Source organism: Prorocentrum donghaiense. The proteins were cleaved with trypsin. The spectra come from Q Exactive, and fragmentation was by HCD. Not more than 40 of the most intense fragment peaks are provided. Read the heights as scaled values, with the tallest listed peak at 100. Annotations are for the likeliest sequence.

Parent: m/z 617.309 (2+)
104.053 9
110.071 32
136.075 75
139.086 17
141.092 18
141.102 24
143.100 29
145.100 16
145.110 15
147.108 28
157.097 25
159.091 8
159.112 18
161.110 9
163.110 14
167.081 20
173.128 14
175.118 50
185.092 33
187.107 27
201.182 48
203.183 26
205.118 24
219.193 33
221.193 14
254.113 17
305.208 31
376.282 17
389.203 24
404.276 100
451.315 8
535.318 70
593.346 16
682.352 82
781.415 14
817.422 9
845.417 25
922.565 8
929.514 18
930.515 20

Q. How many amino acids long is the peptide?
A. The peptide has 8 residues.

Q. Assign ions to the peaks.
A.
y2 +SV 205.118
y4 +PS 389.203
b1 +(+304.21)-V 404.276
b2 +M 535.318
b3 +M(+15.99) 682.352
b4 +Y 845.417
y2-H2O 187.107
b4-CH4SO 781.415
a1 376.282
a4 817.422
internal PS-CO 157.097
internal PS-H2O 167.081
internal PS 185.092
Imm-M 104.053
Imm-Y 136.075
intact tag 305.208

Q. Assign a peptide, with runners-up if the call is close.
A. (+304.21)-VMM(+15.99)YPSSV, probable, 95%

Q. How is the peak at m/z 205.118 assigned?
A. That peak, m/z 205.118, is y2: the last 2 residues (SV), charge 1+.

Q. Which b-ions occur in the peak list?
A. b1, b2, b3 and b4.